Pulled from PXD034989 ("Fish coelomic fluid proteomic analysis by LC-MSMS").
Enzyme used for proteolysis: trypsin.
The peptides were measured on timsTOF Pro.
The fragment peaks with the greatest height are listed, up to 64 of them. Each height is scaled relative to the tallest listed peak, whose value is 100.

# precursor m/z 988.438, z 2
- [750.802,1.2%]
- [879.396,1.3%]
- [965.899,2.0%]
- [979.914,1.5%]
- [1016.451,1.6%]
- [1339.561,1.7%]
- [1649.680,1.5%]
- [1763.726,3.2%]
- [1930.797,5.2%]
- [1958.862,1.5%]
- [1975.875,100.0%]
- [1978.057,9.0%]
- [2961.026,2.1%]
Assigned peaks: 879.40 y8 | 1016.45 y9 | 1339.56 y11 | 1649.68 y13 | 1763.73 y14 | 1975.88 precursor
Rank 1: VLNFYYC(cam)HGTC(cam)SALDR
Probability correct: 90%
Modifications: carbamidomethylation on C7 and carbamidomethylation on C11 | Chemical formula: C86H126N24O26S2 | Explained intensity: 83% | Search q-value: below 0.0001 | Precursor neutral mass: 1974.861 Da | Order not shown by the fragments: V1-L2, F4-Y5, Y6-C7, G9-R16